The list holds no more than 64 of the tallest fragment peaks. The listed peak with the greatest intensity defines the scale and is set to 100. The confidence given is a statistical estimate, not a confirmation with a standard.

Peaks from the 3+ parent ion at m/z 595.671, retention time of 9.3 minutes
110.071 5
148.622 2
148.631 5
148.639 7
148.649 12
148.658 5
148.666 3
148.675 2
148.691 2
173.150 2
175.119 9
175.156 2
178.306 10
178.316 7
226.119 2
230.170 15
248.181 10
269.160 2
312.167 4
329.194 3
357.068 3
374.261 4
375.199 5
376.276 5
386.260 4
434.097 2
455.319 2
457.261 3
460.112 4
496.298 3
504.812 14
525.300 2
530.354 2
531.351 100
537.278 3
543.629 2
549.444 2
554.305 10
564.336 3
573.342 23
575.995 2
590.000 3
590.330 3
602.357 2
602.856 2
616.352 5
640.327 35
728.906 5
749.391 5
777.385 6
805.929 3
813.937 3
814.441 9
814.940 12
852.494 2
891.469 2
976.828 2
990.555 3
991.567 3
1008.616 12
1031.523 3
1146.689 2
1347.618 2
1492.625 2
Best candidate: [TMT6plex]-GTHDHPK[TMT6plex]PQPGR (99%)
PTMs: a TMT 6/10/11-plex tag on the N-terminus and a TMT 6/10/11-plex tag on K7
Monoisotopic mass: 1783.9847 Da
Bond coverage: 6 of 11
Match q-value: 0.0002
Precursor neutral mass: 1783.991 Da
Fragment annotation:
- 175.12: y1
- 329.19: y3
- 554.31: y5
- 1008.62: y7
- 504.81: y7²⁺
- 573.34: y8²⁺
- 525.30: b3
- 640.33: b4
- 777.39: b5
- 616.35: b7²⁺
- 728.91: b9²⁺
- 312.17: y3-NH3
- 537.28: y5-NH3
- 496.30: y7-NH3²⁺
- 749.39: a5
- 590.00: prec-NH3³⁺
- 110.07: immonium H
- 230.17: intact tag
- 590.33: prec-NH3³⁺ M+1

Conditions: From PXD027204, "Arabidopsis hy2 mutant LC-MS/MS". The sample was prepared from Arabidopsis thaliana. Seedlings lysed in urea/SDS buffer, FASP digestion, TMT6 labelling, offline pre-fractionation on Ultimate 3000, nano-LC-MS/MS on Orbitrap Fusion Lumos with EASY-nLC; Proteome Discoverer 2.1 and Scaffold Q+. Recorded for this sample: strain: Col-4; material: seedlings; genotype: wild type; medium: half-strength Murashige and Skoog, 1% sucrose, agar; fraction: 5. Proteins were digested with trypsin. These are HCD spectra acquired on Orbitrap Fusion Lumos.